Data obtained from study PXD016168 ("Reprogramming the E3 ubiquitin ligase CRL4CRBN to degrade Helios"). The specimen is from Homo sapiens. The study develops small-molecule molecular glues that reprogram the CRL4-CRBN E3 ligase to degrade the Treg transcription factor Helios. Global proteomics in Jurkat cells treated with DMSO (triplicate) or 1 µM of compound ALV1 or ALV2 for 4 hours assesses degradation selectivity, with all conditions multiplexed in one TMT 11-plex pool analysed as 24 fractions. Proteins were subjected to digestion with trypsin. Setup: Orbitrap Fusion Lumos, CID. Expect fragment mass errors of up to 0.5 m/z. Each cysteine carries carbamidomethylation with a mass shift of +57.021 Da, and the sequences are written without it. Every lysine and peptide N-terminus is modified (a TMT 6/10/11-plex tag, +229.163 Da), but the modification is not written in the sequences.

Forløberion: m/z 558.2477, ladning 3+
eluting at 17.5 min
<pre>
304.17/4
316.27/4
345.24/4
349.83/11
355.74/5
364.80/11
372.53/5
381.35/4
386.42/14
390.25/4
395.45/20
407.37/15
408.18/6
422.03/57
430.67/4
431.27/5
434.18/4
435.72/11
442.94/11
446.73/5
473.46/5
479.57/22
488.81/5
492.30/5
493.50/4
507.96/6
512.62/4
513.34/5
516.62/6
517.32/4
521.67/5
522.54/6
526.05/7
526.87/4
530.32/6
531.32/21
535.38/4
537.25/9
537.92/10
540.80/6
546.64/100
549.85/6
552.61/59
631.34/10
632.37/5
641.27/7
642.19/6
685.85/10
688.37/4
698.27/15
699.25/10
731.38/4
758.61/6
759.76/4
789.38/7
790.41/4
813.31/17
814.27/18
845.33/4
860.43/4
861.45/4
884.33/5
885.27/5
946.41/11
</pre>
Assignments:
- p-H2O^3, 552.61
- b6-H2O^2, 422.03
- b5^2, 395.45
- y7, 813.31
- y7^2, 407.37
- y6, 698.27
- y6^2, 349.83
- y8^2, 442.94
- b3, 631.34
- y5, 641.27
- b5, 789.38
- y10^2, 521.67
- y8, 884.33
- b3 M+1, 632.37
- b6, 860.43
- b5 M+1, 790.41
- b4, 688.37
Best candidate: SWQGTADGGM[Oxidation]M[Oxidation]DR
ID confidence: secure, 99%
Share of listed intensity explained: 38%; Protein: Scaffold attachment factor B1 (SAFB, Q15424); Position in protein: 832-844